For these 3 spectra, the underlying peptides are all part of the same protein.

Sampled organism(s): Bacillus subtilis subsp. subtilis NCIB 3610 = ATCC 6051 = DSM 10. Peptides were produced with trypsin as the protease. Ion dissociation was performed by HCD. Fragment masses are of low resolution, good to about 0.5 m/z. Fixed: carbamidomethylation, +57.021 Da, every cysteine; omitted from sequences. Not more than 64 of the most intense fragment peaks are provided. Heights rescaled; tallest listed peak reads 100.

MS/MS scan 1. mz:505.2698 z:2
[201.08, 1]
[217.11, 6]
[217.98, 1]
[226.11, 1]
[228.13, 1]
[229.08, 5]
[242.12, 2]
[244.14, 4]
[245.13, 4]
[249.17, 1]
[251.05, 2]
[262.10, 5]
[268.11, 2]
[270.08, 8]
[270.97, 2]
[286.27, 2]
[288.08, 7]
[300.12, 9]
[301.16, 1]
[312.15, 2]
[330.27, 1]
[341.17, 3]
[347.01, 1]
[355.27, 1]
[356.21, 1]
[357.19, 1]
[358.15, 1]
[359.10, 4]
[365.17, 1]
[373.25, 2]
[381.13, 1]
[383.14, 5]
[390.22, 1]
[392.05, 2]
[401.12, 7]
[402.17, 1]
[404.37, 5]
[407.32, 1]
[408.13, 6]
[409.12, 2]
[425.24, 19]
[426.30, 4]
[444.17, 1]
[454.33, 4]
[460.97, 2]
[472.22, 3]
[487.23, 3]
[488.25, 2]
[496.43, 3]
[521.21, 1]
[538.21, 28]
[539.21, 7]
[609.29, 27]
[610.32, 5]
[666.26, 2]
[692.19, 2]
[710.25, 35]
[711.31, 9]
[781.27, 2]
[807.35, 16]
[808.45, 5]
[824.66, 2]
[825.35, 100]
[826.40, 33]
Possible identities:
#1 AIDTAIYSR 0.99
Assigned peaks: y2-H2O (244.14); y2-NH3 (245.13); y2 (262.10); b3 (300.12); b4-H2O (383.14); b4 (401.12); b4 isotope (402.17); y3-NH3 (408.13); y3-NH3 isotope (409.12); y3 (425.24); y3 isotope (426.30); b5 (472.22); y4 (538.21); y4 isotope (539.21); y5 (609.29); y5 isotope (610.32); y6 (710.25); y6 isotope (711.31); y7-H2O or a8 (807.35); y7 (825.35); y7 isotope (826.40)

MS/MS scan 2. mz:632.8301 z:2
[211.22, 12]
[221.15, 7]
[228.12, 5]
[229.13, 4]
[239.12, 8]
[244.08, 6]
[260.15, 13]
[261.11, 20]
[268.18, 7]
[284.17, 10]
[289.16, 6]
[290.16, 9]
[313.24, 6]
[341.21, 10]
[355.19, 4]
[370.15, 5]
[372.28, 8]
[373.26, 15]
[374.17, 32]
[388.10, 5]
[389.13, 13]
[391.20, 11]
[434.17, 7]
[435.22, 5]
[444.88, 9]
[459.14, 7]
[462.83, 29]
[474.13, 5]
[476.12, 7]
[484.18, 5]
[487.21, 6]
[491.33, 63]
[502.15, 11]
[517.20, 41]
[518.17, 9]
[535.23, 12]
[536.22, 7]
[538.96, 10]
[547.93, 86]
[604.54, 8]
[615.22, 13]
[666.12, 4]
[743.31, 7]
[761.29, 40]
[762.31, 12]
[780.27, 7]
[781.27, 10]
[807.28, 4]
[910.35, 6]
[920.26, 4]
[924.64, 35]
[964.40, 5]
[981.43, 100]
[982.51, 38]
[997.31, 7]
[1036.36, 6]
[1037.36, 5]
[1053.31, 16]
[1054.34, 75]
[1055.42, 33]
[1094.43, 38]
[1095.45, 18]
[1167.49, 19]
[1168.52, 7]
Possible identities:
#1 GILGYEDKVDR 0.99
Assigned peaks: b3 (284.17); y2 (290.16); a4 (313.24); b4 (341.21); y6-H2O++ (372.28); y3 (389.13); y7++ (462.83); b5-NH3 (487.21); y8++ (491.33); y4 (517.20); y4 isotope (518.17); y9++ (547.93); b6-H2O or y5-NH3 (615.22); y6-H2O (743.31); y6 (761.29); y6 isotope (762.31); y8-NH3 (964.40); y8 (981.43); y8 isotope (982.51); y9 (1094.43); y9 isotope (1095.45)

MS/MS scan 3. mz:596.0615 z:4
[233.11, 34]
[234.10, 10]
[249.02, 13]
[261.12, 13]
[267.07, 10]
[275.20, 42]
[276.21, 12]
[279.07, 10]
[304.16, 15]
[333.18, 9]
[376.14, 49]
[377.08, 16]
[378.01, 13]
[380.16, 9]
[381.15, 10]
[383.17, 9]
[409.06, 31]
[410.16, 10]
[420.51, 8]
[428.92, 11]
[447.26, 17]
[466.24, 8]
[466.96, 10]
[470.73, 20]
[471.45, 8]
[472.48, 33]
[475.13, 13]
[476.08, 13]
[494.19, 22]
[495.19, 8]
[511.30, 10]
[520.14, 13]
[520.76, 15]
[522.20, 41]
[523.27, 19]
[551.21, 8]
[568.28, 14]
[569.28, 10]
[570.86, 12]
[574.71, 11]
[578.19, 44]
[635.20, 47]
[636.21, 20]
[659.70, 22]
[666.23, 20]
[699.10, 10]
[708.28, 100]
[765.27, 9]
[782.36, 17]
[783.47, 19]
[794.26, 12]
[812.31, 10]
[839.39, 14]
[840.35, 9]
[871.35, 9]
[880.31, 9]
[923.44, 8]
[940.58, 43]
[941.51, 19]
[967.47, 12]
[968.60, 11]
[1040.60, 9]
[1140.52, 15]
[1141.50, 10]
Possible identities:
#1 AAEHILFGQPYDVPERPADKK 0.99
Assigned peaks: y2 (275.20); b4 (409.06); b4 isotope (410.16); y8++ (470.73); y12+++ (472.48); b5 (522.20); b5 isotope (523.27); y10++ (578.19); b6 (635.20); b6 isotope (636.21); y12++ (708.28); b7 (782.36); b8 (839.39); b8 isotope (840.35); y8-NH3 (923.44); y8 (940.58); y8 isotope (941.51); b9 (967.47)

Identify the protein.
Penicillin-binding protein 4* (pbpE, P32959).

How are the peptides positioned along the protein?
GILGYEDKVDR (78-88), AAEHILFGQPYDVPERPADKK (342-362), AIDTAIYSR (365-373).

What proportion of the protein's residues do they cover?
covered=41; length=451 residues; coverage=9%